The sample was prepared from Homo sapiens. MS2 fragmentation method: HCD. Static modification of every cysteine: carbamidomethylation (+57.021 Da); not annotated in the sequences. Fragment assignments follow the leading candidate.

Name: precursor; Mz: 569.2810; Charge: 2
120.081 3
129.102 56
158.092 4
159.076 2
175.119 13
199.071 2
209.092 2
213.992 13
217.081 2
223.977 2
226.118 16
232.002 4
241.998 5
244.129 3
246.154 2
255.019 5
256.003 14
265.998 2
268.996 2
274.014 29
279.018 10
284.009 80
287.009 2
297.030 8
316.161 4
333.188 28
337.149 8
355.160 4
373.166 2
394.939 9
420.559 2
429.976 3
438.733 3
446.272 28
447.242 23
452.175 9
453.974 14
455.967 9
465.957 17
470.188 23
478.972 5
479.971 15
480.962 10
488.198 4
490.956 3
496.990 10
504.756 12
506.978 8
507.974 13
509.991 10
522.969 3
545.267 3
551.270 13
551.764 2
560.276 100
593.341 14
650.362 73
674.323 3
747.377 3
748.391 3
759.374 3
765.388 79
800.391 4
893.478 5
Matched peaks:
ion	m/z
y1	175.12
y2	246.15
y3	333.19
y4	446.27
y5	593.34
y6	650.36
y7	765.39
y8	893.48
y8^2	447.24
y9^2	504.76
b4	488.20
y1-17	158.09
y3-17	316.16
y7-18	747.38
y8-17^2	438.73
b3-18	355.16
b4-18	470.19
a2	217.08
prec-18^2	560.28
int SA	159.08
int DK	244.13
Imm-F	120.08
Rank 1: EDKDGFISAR
Estimated probability: 99%
Chemical formula: C48H76N14O18 | Theoretical neutral mass: 1136.5462 Da | Bonds covered: 9 of 9